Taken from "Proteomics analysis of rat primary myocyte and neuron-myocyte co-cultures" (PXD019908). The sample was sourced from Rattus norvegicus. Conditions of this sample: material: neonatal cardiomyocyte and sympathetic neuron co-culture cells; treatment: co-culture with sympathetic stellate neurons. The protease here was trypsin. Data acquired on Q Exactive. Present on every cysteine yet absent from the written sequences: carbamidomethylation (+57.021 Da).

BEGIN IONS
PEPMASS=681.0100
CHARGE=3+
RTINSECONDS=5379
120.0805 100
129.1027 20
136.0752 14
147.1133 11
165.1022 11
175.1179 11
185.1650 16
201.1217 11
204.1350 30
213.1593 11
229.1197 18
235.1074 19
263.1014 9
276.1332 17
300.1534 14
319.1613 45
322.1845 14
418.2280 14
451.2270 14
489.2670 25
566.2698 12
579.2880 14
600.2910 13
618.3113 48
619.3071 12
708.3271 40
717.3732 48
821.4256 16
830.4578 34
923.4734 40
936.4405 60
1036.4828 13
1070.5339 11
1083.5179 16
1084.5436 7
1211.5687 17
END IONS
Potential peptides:
- ALHEQEIDFQLVEAVDGK, confident, 99%
PTMs: none
Calculated mass: 2040.0164 Da
Backbone bonds with an ion: 15 of 17
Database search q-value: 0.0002
From protein: procollagen galactosyltransferase (Colgalt1, A6K9X0)
Organism: Rattus norvegicus
Observed mass: 2040.008 Da
Interpreted peaks: imm F = 120.0805, y1-H2O = 129.1027, y1 = 147.1133, internal-LV-CO = 185.1650, internal-ID-CO = 201.1217, y2 = 204.1350, internal-LV = 213.1593, internal-ID = 229.1197, internal-DF-CO = 235.1074, internal-DF = 263.1014, internal-FQ = 276.1332, internal-VEA = 300.1534, y3 = 319.1613, b3 = 322.1845, y4 = 418.2280, b4 = 451.2270, y5 = 489.2670, b5 = 579.2880, y6-H2O = 600.2910, y6 = 618.3113, b6 = 708.3271, y7 = 717.3732, b7 = 821.4256, y8 = 830.4578, b8 = 936.4405, b9 = 1083.5179, b10 = 1211.5687